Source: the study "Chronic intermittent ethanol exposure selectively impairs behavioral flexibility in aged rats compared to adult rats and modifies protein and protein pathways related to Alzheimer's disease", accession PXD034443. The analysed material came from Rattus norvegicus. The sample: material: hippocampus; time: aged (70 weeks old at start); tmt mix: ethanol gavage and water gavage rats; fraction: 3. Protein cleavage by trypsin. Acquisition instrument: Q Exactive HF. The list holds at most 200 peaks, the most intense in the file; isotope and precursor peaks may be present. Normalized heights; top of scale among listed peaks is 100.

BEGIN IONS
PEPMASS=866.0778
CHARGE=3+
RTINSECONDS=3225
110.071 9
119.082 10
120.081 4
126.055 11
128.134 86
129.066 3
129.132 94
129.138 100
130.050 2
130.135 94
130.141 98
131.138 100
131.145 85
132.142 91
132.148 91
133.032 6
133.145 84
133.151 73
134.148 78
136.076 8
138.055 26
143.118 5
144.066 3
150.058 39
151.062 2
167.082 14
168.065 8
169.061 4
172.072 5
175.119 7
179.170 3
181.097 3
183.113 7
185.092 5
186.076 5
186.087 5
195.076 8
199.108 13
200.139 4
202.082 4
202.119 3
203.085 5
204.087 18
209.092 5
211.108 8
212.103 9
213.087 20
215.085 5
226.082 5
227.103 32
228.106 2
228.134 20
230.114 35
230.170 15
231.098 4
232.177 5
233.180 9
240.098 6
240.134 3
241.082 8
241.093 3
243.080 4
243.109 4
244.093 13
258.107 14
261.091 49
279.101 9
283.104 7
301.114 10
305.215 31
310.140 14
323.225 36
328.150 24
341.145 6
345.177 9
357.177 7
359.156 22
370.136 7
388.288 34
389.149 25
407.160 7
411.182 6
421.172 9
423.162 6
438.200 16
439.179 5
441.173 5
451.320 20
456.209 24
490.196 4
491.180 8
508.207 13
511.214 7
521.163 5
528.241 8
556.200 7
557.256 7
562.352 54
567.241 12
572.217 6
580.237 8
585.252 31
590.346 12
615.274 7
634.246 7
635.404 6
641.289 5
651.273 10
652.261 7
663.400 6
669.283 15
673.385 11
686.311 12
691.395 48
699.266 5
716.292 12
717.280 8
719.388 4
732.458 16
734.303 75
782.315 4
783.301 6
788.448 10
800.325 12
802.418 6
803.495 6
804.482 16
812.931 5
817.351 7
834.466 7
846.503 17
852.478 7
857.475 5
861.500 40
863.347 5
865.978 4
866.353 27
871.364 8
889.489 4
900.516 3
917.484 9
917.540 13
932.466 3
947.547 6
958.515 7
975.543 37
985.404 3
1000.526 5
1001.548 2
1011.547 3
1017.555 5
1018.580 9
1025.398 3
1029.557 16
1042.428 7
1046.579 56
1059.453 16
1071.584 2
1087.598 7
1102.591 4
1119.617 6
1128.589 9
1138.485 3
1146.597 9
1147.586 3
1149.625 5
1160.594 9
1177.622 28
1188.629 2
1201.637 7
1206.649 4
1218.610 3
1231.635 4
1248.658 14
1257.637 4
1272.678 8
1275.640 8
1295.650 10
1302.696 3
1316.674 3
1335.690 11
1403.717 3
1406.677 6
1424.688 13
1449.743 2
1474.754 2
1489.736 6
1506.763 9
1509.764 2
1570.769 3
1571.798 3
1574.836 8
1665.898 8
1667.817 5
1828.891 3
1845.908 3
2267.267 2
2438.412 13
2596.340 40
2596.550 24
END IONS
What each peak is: y1 = 150.058; y2 = 279.101; y3 = 407.160; y4 = 508.207; y6 = 734.303; y7 = 863.347; y8 = 1295.650; y9 = 1424.688; b2 = 228.134; b3 = 357.177; b5 = 528.241; b6 = 615.274; b7 = 686.311; b8 = 817.351; b11 = 1059.453; y2-H2O = 261.091; y3-H2O = 389.149; y4-H2O = 490.196; y4-NH3 = 491.180; y6-H2O = 716.292; y6-NH3 = 717.280; y9-H2O = 1406.677; b2-NH3 = 211.108; b5-NH3 = 511.214; b7-NH3 = 669.283; b8-NH3 = 800.325; b9-NH3 = 871.364; b10-NH3 = 985.404; b11-NH3 = 1042.428; b15-NH3 = 1845.908; a2 = 200.139; int. ANG = 243.109; int. NEG-H2O = 283.104; int. NEG = 301.114; int. PET-H2O = 310.140; int. PET = 328.150; int. ETQ-H2O = 341.145; int. ETQ = 359.156; int. PETQ = 456.209; int. PETQE = 585.252; int. EK(+304.21)E-H2O = 673.385; int. EK(+304.21)E = 691.395; int. GIEK(+304.21) = 732.458; int. EK(+304.21)EP = 788.448; int. IEK(+304.21)E = 804.482; cleaved tag = 305.215; reporter = 128.134; reporter = 129.132; reporter = 129.138; reporter = 130.135; reporter = 130.141; reporter = 131.138; reporter = 131.145; reporter = 132.142; reporter = 132.148; reporter = 133.145; reporter = 133.151; reporter = 134.148; y1 M+1 = 151.062
Assignment: LNEGNSAMANGIEK(+304.21)EPETQEM
How sure: 0.99
Competing matches: nothing close
Calculated monoisotopic mass: 2595.2117 Da; Share of listed intensity explained: 57%; Backbone bonds with an ion: 15 of 20; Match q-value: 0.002; Neutral mass: 2595.212 Da; Order not shown by the fragments: L1-N2, G4-N5, A9-G11, P16-E17